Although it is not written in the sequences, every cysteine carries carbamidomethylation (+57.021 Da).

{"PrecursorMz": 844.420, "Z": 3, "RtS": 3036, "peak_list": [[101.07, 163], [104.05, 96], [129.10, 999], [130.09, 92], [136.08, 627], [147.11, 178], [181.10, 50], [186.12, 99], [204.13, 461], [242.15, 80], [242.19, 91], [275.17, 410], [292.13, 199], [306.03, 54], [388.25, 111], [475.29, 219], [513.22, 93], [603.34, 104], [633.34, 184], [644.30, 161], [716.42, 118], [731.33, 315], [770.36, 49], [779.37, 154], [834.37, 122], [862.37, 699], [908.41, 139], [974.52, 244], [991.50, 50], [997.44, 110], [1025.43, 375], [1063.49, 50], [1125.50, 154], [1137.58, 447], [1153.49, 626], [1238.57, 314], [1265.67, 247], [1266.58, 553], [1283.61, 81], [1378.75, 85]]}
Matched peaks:
m/z 147.11: y1
m/z 204.13: y2
m/z 275.17: y3
m/z 388.25: y4
m/z 475.29: y5
m/z 603.34: y6
m/z 716.42: y7
m/z 974.52: y9
m/z 1137.58: y10
m/z 1265.67: y11
m/z 633.34: y11(2+)
m/z 1378.75: y12
m/z 644.30: b6
m/z 731.33: b7
m/z 862.37: b8
m/z 1025.43: b9
m/z 513.22: b9(2+)
m/z 1153.49: b10
m/z 1266.58: b11
m/z 779.37: b13(2+)
m/z 908.41: b15(2+)
m/z 129.10: y1-H2O
m/z 130.09: y1-NH3
m/z 186.12: y2-H2O
m/z 1063.49: b18-H2O(2+)
m/z 834.37: a8
m/z 997.44: a9
m/z 1125.50: a10
m/z 1238.57: a11
m/z 242.15: int QI
m/z 242.19: int IK
m/z 292.13: int YQ
m/z 101.07: imm. Q
m/z 104.05: imm. M
m/z 136.08: imm. Y
Hits: {"SRAEAESMYQIKYEELQSLAGK": "confident, 99%"}
Elemental formula: C109H175N29O38S; Calculated monoisotopic mass: 2530.2374 Da; Explained intensity: 97%; Bonds covered: 15 of 21; From protein: Keratin, type II cytoskeletal 8 (KRT8, P05787); Protein positions: 274-295; Species: Homo sapiens; Observed mass: 2530.238 Da; Order not fixed by the main ion series: S1-E6

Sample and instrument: Sample species: Homo sapiens. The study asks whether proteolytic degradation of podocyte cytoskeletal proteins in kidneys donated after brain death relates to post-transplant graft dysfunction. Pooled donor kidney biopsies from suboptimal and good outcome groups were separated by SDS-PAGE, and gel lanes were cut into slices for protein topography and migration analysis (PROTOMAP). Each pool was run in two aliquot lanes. Sample details: run type: fraction series; material: kidney cortex biopsy, pooled; fraction: gel slice 13. The sample was digested using trypsin. Acquisition instrument: Q Exactive HF.